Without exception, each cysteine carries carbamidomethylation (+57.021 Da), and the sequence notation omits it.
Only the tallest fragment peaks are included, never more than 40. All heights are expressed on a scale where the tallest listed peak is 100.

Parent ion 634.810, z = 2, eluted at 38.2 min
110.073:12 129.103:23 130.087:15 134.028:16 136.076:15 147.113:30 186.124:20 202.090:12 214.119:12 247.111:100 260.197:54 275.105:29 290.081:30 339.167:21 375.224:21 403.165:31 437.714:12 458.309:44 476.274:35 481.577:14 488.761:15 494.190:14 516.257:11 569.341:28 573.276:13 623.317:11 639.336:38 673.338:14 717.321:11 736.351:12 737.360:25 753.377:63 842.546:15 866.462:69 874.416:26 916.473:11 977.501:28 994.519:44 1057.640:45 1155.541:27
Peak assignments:
- y1, 147.11
- y2, 260.20
- y3, 375.22
- y4, 476.27
- y5, 639.34
- y6, 753.38
- y7, 866.46
- y9, 1155.54
- b3, 403.17
- y1-H2O, 129.10
- y1-NH3, 130.09
- y6-NH3, 736.35
- y8-H2O, 977.50
- CQ(+0.98) internal, 290.08
- NYTD internal, 494.19
- Y immonium, 136.08
Proposed sequence: LCQ(+0.98)LNYTDIK
Est. probability: 85%
Runners-up: none close
Modified residues: deamidation on Q3 | Chemical formula: C55H89N13O19S | Calculated mass: 1267.6118 Da | Explained intensity: 47% | Cleavages seen: 8 of 9 | Organism: Homo sapiens | Precursor neutral mass: 1267.605 Da | Residues whose order the peaks leave open: C2-Q3

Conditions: The sample was obtained from Homo sapiens. Digestion of the proteins employed trypsin. Fragmentation type: HCD.